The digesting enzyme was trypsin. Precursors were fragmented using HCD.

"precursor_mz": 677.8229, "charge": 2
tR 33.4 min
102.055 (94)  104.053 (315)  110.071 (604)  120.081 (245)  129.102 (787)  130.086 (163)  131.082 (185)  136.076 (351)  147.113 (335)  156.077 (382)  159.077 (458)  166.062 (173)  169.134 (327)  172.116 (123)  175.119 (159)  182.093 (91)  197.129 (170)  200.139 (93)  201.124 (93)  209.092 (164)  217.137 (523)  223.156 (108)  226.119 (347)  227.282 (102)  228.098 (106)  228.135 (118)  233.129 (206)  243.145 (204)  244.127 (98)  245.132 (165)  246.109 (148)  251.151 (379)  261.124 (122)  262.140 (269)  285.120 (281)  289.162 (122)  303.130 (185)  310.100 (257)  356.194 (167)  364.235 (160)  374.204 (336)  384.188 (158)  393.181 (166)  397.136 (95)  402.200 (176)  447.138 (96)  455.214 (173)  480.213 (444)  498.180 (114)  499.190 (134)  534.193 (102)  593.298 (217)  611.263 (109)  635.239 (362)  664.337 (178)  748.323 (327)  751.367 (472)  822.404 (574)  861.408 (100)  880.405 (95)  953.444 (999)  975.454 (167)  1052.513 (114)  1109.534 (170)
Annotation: {"imm(M)": 104.053, "y1-H2O": 129.102, "y1-NH3": 130.086, "a2": 131.082, "y1": 147.113, "b2": 159.077, "int LS": 201.124, "b3-H2O": 228.098, "y2-H2O": 244.127, "b3": 246.109, "y2": 262.140, "b4-H2O": 285.120, "b4": 303.130, "a5": 374.204, "b5-H2O": 384.188, "y3": 393.181, "b5": 402.200, "y4": 480.213, "y5": 593.298, "y6": 664.337, "y7": 751.367, "y8": 822.404, "y9": 953.444, "y10": 1052.513, "y11": 1109.534}
Sequence: TGSGVMASALSMDK (65%) or TGSGVMASAISMDK (35%)
The sequence fits with Ile and with Leu.
Precursor neutral mass: 1353.631 Da